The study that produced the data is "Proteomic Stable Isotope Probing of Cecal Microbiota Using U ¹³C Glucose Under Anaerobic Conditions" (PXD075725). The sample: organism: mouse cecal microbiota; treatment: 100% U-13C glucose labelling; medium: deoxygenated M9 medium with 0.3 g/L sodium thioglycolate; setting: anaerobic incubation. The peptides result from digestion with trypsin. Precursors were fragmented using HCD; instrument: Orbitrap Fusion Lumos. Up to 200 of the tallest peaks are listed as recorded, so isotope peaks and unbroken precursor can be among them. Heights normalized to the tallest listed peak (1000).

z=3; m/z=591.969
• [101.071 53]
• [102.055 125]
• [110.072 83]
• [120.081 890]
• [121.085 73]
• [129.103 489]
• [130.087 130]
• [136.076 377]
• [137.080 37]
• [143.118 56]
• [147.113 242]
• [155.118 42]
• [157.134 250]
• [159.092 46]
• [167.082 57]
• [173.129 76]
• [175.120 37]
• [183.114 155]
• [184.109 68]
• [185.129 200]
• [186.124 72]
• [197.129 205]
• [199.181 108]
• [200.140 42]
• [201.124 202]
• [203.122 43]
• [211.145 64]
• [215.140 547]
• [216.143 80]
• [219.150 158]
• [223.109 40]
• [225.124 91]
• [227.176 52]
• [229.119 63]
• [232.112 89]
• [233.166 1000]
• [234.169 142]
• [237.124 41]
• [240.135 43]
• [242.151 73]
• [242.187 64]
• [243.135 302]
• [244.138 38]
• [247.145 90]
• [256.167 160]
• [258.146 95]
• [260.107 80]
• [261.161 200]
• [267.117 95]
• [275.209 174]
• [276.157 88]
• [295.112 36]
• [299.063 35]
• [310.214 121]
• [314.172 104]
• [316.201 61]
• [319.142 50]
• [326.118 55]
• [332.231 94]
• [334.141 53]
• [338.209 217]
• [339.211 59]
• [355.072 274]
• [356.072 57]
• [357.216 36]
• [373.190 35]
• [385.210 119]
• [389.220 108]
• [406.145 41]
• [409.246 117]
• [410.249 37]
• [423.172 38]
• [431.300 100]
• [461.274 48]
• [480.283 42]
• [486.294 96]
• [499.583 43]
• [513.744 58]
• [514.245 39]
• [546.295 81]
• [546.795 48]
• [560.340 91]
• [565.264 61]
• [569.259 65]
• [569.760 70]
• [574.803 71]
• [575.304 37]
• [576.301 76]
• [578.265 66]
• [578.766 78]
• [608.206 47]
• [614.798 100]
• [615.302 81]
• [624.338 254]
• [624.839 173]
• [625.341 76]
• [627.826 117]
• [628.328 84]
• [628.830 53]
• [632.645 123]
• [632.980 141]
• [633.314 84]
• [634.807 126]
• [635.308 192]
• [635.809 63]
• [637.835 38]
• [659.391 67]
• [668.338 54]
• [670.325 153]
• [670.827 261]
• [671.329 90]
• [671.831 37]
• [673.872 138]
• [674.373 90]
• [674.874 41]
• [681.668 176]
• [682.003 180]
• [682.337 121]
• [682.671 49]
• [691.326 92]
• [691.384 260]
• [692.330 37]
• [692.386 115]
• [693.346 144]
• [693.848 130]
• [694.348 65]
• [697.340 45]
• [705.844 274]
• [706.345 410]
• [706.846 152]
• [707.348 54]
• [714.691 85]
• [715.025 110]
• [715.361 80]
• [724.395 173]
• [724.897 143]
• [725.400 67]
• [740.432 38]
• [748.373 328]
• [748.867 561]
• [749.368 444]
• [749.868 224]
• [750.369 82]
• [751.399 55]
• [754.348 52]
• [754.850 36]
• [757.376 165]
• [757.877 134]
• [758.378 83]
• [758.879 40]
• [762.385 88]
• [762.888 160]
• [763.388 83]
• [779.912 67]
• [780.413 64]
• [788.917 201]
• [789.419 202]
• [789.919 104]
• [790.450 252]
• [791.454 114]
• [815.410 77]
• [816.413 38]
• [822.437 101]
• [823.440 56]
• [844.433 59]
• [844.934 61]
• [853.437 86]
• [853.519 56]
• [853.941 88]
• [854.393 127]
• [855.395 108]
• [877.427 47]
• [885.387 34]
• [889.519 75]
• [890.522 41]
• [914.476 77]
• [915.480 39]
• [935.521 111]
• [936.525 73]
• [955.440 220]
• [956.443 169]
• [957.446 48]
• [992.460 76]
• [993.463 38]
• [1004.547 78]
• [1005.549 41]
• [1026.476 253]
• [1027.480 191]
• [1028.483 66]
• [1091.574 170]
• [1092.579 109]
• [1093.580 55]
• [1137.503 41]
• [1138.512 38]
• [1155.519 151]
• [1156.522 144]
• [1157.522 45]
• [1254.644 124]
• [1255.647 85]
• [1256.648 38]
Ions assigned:
101.071	immonium Q
102.055	immonium E
120.081	immonium F
121.085	immonium F iso1
129.103	y1-18
130.087	y1-17
136.076	immonium Y
137.080	immonium Y iso1
147.113	y1
233.166	a2
234.169	a2 iso1
261.161	b2
275.209	y2
314.172	int DVV
332.231	y3
373.190	int IQM
389.220	b3
423.172	int QMY
431.300	y4
546.295	y10^2
546.795	y10^2 iso1
560.340	y5
627.826	y11^2
628.328	y11^2 iso1
628.830	y11^2 iso2
691.384	y6
692.386	y6 iso1
693.346	y12^2
693.848	y12^2 iso1
694.348	y12^2 iso2
748.373	y13-18^2
748.867	y13-17^2
749.368	y13-17^2 iso1
749.868	y13-17^2 iso2
750.369	y13-17^2 iso3
757.376	y13^2
757.877	y13^2 iso1
758.378	y13^2 iso2
758.879	y13^2 iso3
790.450	y7
791.454	y7 iso1
885.387	b7
889.519	y8
890.522	y8 iso1
1004.547	y9
1005.549	y9 iso1
1091.574	y10
1092.579	y10 iso1
1093.580	y10 iso2
1254.644	y11
1255.647	y11 iso1
1256.648	y11 iso2
Plausible peptides:
1. FIQMYSDVVMEVGKK [confident]
Modified residues: none
Formula: C80H128N18O23S2
Monoisotopic mass: 1772.8841 Da
Backbone bonds with an ion: 13 of 14
Order not shown by the fragments: F1-I2